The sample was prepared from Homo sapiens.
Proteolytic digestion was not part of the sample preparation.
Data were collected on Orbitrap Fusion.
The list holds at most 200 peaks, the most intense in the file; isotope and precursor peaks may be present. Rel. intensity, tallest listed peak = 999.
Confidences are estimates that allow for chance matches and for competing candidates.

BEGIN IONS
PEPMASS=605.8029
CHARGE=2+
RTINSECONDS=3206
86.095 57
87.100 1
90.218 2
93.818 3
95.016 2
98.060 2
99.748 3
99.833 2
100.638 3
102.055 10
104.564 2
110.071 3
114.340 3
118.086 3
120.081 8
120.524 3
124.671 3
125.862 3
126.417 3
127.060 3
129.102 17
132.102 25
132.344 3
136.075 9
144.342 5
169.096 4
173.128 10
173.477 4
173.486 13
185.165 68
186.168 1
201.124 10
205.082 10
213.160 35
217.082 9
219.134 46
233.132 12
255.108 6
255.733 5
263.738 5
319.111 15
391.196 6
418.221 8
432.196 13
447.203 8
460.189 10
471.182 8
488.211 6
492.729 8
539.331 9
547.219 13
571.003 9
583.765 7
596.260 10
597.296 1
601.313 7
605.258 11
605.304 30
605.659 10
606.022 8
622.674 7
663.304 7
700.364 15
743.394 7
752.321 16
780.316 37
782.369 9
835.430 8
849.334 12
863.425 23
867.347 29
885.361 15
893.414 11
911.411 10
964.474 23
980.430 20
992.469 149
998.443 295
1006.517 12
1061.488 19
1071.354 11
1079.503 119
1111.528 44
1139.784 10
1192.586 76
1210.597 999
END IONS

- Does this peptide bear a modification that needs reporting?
  Negative.

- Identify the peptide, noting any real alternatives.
  VLSERDYESL
Confidence: 99%

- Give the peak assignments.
  86.095 L/I immonium | 87.100 L/I immonium iso1 | 102.055 E immonium | 132.102 y1 | 136.075 Y immonium | 185.165 a2 | 186.168 a2 iso1 | 201.124 y2-18 | 213.160 b2 | 217.082 int SE | 219.134 y2 | 447.203 y7-18^2 | 488.211 int SERD | 700.364 b6 | 782.369 y6 | 835.430 a7 | 863.425 b7 | 911.411 y7 | 964.474 a8 | 980.430 y8-18 | 992.469 b8 | 998.443 y8 | 1061.488 b9-18 | 1079.503 b9 | 1111.528 y9 | 1210.597 precursor

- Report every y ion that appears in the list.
  y1, y2, y6, y7, y8 and y9.

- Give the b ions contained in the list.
  b2, b6, b7, b8 and b9.

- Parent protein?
  DnaJ homolog subfamily C member 17 (DNAJC17, Q9NVM6), residues 267 to 276.